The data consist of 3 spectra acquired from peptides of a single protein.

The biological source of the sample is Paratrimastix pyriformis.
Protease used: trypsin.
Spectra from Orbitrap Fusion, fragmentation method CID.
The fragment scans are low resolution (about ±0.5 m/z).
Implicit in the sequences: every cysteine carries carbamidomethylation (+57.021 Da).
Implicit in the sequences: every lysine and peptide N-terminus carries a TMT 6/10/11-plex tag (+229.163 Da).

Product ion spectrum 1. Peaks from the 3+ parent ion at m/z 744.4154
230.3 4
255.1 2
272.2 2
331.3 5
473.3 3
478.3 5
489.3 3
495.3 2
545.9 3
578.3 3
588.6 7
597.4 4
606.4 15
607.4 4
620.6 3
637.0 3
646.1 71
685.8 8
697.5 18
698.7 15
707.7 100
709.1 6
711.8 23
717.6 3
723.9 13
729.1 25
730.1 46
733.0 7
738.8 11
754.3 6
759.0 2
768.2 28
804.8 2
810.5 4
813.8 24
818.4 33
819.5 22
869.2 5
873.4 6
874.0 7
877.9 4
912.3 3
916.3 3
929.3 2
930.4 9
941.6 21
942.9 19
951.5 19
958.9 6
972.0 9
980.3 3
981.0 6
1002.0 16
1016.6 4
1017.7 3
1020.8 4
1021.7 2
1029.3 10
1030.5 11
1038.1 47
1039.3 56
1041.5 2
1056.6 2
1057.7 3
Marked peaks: 272.2 -> y(2), 331.3 -> b(1), 478.3 -> b(2), 578.3 -> a(3), 606.4 -> b(3), 607.4 -> b(3) iso1, 646.1 -> b(7)++, 697.5 -> y(6), 707.7 -> y(10)++, 711.8 -> b(8)++, 738.8 -> parent-H2O+++, 768.2 -> b(9)++, 810.5 -> y(7), 813.8 -> y(12)++, 818.4 -> b(5), 819.5 -> b(5) iso1, 930.4 -> b(12)++, 941.6 -> y(8), 951.5 -> y(14)++, 972.0 -> b(13)-H2O++ or b(13)-NH3++, 1029.3 -> b(14)++, 1056.6 -> y(9)
Peptide: TFQPDKDMLPNLTPR - near certain

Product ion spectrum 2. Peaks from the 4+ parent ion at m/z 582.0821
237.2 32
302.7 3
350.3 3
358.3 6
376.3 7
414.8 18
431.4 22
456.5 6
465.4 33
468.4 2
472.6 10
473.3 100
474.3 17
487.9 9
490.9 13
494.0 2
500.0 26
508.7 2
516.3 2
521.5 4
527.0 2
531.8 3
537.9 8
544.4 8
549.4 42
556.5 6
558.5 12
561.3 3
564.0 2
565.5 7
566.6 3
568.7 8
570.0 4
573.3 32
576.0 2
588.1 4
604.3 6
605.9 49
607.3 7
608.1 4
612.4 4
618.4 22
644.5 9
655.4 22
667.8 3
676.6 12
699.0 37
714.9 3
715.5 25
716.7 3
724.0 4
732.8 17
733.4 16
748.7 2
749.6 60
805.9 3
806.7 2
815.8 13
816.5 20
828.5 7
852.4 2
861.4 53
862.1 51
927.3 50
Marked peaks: 237.2 -> y(2)++, 376.3 -> y(1), 414.8 -> b(6)++, 431.4 -> y(5)++, 465.4 -> b(7)++, 473.3 -> y(2), 474.3 -> y(2) iso1, 487.9 -> y(6)++, 500.0 -> b(8)-H2O++ or y(11)+++, 537.9 -> y(12)+++, 549.4 -> b(9)-H2O++, 558.5 -> b(9)++, 573.3 -> b(3), 604.3 -> y(3), 605.9 -> y(8)++, 644.5 -> b(4), 655.4 -> y(9)++, 676.6 -> b(11)++, 699.0 -> y(10)++, 715.5 -> b(5), 716.7 -> b(5) iso1, 732.8 -> b(12)++, 749.6 -> y(11)++, 805.9 -> y(12)++, 828.5 -> b(6), 861.4 -> y(5), 927.3 -> b(15)++
Peptide: ETLAAITSVVHIPCMPK - near certain

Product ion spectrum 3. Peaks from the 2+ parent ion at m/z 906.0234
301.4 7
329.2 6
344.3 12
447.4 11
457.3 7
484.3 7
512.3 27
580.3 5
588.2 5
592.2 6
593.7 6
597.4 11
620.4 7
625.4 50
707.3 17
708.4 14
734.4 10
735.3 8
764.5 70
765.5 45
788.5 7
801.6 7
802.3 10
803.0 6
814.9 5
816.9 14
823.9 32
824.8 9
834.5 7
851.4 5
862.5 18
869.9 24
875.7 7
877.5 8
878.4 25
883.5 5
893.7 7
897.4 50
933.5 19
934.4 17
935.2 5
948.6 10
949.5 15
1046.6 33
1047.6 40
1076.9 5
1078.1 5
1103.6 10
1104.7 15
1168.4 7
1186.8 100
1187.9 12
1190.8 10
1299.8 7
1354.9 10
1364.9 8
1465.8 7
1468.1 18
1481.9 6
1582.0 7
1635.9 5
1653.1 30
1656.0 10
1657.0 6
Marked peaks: 344.3 -> b(1), 447.4 -> y(2), 484.3 -> a(3), 512.3 -> b(3), 597.4 -> a(4), 625.4 -> b(4), 734.4 -> y(12)++, 788.5 -> y(5), 834.5 -> b(6)-NH3, 851.4 -> b(6), 897.4 -> parent-H2O++, 1186.8 -> y(9), 1187.9 -> y(9) iso1, 1299.8 -> y(10), 1364.9 -> b(11)
Peptide: NPAIPETANLNAK - near certain

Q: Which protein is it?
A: dihydropyrimidine dehydrogenase (NADP(+)) (PAPYR_2780, A0ABQ8UP25).

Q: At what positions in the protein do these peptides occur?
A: NPAIPETANLNAK (172-184), TFQPDKDMLPNLTPR (567-581), ETLAAITSVVHIPCMPK (711-727).

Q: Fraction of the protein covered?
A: 45/1051 residues (4%).